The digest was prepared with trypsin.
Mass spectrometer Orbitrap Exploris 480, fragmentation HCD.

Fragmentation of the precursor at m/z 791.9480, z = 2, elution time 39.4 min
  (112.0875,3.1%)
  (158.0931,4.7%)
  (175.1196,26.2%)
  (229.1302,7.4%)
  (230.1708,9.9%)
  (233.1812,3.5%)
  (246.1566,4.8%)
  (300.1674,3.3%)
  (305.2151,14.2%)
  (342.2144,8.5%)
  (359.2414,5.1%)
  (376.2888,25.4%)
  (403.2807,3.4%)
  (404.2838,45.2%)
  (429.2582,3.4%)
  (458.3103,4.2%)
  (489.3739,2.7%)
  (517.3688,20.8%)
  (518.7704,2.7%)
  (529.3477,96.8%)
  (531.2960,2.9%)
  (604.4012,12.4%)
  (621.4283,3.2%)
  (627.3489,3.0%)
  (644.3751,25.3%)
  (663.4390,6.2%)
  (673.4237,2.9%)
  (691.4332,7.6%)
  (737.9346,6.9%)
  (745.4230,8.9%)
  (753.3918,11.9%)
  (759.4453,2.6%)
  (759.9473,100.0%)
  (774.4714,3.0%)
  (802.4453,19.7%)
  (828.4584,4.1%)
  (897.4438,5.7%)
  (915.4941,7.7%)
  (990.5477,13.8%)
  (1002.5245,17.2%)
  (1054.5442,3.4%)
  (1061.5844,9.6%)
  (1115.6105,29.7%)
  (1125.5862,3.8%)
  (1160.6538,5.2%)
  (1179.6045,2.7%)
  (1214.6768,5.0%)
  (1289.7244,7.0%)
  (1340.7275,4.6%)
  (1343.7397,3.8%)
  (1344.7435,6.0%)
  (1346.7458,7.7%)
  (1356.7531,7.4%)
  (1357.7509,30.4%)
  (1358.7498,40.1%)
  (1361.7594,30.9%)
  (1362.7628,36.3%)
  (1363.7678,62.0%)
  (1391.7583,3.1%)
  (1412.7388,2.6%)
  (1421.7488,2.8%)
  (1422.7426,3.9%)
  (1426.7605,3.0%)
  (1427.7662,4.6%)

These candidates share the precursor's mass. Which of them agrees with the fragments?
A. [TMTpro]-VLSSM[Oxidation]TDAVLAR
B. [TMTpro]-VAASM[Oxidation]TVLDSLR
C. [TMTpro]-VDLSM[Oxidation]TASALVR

A, i.e. [TMTpro]-VLSSM[Oxidation]TDAVLAR. b and y ions with a match: 14 for A, 3 for B and 5 for C.

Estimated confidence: 99%
Peak identities: imm. R-NH3 = 112.0875, y1-NH3 = 158.0931, y1 = 175.1196, y2-NH3 = 229.1302, y2 = 246.1566, intact tag = 305.2151, y3-NH3 = 342.2144, y3 = 359.2414, a1 = 376.2888, b1 = 404.2838, y4 = 458.3103, a2 = 489.3739, b2 = 517.3688, y5 = 529.3477, b3 = 604.4012, y6-NH3 = 627.3489, y6 = 644.3751, a4 = 663.4390, b4-H2O = 673.4237, b4 = 691.4332, y7 = 745.4230, precursor-CH4SO(2+) = 759.9473, b5-CH4SO = 774.4714, y8-CH4SO = 828.4584, y9-CH4SO = 915.4941, b7-CH4SO = 990.5477, y10-CH4SO = 1002.5245, b7 = 1054.5442, b8-CH4SO = 1061.5844, y11-CH4SO = 1115.6105, b8 = 1125.5862, b9-CH4SO = 1160.6538, y11 = 1179.6045